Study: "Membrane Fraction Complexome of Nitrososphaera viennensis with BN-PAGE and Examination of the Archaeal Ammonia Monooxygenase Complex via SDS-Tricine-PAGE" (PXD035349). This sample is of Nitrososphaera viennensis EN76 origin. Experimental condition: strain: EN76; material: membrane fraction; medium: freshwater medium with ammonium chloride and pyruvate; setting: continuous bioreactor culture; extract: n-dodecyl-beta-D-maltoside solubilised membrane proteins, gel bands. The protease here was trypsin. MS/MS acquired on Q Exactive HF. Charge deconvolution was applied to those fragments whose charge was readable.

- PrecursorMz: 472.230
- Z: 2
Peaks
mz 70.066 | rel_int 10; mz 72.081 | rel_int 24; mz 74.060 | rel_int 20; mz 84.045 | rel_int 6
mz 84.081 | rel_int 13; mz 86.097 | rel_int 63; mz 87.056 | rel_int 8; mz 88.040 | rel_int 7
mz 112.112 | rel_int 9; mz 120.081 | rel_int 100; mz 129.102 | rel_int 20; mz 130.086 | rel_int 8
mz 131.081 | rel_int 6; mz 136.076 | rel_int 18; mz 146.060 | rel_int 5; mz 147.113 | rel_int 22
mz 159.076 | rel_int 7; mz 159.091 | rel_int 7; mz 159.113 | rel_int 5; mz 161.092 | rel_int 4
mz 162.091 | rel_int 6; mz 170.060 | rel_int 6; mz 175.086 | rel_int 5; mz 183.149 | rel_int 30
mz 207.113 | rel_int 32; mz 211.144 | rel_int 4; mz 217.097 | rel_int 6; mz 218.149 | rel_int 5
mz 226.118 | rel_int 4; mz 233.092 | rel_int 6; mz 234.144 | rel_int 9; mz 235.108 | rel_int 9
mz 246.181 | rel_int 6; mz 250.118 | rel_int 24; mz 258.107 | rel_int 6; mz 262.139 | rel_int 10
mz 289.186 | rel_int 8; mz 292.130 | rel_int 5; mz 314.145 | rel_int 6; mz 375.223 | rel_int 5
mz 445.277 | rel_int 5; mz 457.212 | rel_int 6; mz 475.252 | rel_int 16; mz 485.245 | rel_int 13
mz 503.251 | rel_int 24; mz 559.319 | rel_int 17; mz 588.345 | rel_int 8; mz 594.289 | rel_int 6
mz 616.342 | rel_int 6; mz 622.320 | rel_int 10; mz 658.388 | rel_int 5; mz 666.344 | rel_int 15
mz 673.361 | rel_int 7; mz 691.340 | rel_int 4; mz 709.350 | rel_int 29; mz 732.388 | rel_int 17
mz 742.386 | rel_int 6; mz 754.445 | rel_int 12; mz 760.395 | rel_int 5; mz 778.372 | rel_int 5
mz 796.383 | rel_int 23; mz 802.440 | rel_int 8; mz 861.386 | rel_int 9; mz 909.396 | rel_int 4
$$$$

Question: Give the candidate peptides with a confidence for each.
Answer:
1. FSSFGEAAK [99%]

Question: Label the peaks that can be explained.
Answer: 84.045 imm. E-H2O, 84.081 imm. K-NH3, 120.081 imm. F, 129.102 y(1)-H2O, 130.086 y(1)-NH3, 147.113 y(1), 207.113 a(2), 217.097 b(2)-H2O, 218.149 y(2), 235.108 b(2), 258.107 internal-GEA, 289.186 y(3), 292.130 internal-SFG, 475.252 y(5), 622.320 y(6), 691.340 y(7)-H2O, 709.350 y(7), 778.372 y(8)-H2O, 796.383 y(8)